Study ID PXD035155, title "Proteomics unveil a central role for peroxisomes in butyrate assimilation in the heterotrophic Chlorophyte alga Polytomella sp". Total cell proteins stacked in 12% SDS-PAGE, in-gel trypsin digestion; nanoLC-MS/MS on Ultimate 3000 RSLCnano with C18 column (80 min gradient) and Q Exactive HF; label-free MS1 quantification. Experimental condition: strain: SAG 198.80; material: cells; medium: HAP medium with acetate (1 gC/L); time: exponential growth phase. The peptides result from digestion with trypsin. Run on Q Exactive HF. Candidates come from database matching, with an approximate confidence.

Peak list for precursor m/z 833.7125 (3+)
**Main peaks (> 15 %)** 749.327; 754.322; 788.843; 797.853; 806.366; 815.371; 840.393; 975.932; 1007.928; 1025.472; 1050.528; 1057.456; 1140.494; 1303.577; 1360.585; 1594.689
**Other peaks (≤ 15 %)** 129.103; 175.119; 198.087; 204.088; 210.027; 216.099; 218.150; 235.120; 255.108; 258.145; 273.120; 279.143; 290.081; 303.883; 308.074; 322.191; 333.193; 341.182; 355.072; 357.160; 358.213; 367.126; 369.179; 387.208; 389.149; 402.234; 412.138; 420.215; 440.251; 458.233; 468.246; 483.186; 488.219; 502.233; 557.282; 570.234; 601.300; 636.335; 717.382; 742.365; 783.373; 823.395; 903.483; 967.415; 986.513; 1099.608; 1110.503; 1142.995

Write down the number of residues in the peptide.
Length: 23 residues.

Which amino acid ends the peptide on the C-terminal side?
The residue is arginine (R).

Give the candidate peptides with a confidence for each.
#1 QSGLVC[+57.0215]M[+15.9949]LPHGYDGQGPEHSSAR (99%)

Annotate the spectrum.
175.119 -> y1; 333.193 -> y3; 420.215 -> y4; 557.282 -> y5; 279.143 -> y5^2+; 783.373 -> y7; 840.393 -> y8; 1025.472 -> y10; 1140.494 -> y11; 1303.577 -> y12; 1360.585 -> y13; 749.327 -> y14^2+; 1594.689 -> y15; 797.853 -> y15^2+; 1007.928 -> y18^2+; 1057.456 -> y19^2+; 216.099 -> b2; 273.120 -> b3; 788.843 -> y15-H2O^2+; 975.932 -> y18-CH4SO^2+; 198.087 -> b2-H2O; 255.108 -> b3-H2O; 369.179 -> b4-NH3; 468.246 -> b5-NH3; 235.120 -> internal PH; 258.145 -> internal SGL; 308.074 -> internal C[+57.0215]M[+15.9949]; 570.234 -> internal PHGYD

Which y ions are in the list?
y1, y3, y4, y5, y7, y8, y10, y11, y12, y13, y14, y15, y18 and y19.

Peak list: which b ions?
b2 and b3.

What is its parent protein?
2-oxoglutarate dehydrogenase, mitochondrial (PPAR00522_LOCUS21743, A0A7S0YTI5, Polytomella parva), residues 755 to 777.

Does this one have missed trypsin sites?
None present.